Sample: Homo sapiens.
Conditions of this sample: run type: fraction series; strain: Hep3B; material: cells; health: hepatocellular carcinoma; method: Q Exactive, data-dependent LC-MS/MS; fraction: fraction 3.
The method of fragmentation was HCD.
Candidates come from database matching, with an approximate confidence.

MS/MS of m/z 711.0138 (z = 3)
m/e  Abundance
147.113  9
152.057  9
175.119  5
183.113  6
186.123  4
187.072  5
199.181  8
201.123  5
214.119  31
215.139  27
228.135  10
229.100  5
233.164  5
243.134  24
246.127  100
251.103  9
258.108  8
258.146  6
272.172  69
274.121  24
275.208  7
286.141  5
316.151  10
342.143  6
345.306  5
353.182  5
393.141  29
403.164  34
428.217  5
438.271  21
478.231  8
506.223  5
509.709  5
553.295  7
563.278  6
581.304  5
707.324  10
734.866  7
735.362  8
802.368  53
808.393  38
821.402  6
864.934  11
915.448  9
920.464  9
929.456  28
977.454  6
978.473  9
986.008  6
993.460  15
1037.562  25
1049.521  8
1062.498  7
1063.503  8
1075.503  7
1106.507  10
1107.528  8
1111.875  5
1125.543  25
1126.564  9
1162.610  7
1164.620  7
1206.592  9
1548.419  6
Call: C[+57.0215]LELFTELAEDKEN[+0.9840]YKK
Probability correct: 0.99
Theoretical neutral mass: 2130.0191 Da
Precursor error: +0.2 ppm
Matched intensity: 40%
Bond coverage: 11 of 16
Source protein: Heat shock protein HSP 90-alpha (HSP90AA1, P07900)
Residues: 420-436
Species: Homo sapiens
Marked peaks: [(246.127, "a2"), (808.393, "y13(2+)"), (403.164, "b3"), (929.456, "y15(2+)"), (1125.543, "y9"), (274.121, "b2"), (438.271, "y3"), (864.934, "y14(2+)"), (920.464, "y15-H2O(2+)"), (147.113, "y1"), (1206.592, "b10"), (735.362, "y12(2+) isotope"), (1107.528, "y9-H2O"), (734.866, "y12(2+)"), (553.295, "y4"), (275.208, "y2"), (986.008, "y16(2+)"), (563.278, "y9(2+)")]